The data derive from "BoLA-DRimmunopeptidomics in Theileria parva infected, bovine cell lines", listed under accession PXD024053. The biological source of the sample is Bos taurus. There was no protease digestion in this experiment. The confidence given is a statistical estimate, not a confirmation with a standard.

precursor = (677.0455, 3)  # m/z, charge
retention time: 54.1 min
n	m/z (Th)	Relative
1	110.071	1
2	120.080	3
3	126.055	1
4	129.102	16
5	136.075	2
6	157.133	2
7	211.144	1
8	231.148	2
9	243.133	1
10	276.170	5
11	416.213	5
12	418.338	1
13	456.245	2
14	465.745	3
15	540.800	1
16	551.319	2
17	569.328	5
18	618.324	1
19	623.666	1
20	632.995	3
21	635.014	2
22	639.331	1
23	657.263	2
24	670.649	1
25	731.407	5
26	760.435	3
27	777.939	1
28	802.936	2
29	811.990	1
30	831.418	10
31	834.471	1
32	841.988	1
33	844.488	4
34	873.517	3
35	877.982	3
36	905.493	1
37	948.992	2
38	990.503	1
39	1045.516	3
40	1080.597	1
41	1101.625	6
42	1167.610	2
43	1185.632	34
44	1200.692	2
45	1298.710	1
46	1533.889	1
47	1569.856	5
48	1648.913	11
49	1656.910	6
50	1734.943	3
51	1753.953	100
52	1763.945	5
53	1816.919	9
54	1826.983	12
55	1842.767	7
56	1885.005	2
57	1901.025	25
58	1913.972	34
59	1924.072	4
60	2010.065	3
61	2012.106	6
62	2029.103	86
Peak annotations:
1185.63  y10
1298.71  y11 +I
1569.86  y14 +GTL
1656.91  y15 +S
1753.95  y16 +P
1901.03  y17 +F
276.17  b2 +KF
618.32  b6
731.41  b7 +L
844.49  b8 +I
811.99  b15++
1924.07  b17 +WD
1167.61  y10-H2O
2029.10  parent
211.14  IP internal
456.25  PSGTL internal
569.33  PSGTLI internal
120.08  imm F
Interpretation: KFPSGTLIPNGKRIIWDS, probability 0.99
Modifications: none; Chemical formula: C94H149N25O25; Protein: Vascular endothelial growth factor receptor 1 (FLT1, A0AAA9SN20); Protein positions: 302-319; Order not fixed by the main ion series: G5-T6, P9-I15, W16-D17
Likely also present: GAGYKVLALLDVPDKSQEK (3+), giving b8 760.44, y7 831.42, b9 873.52, y9 1045.52, b11 1101.63, b12 1200.69, b18 1885.01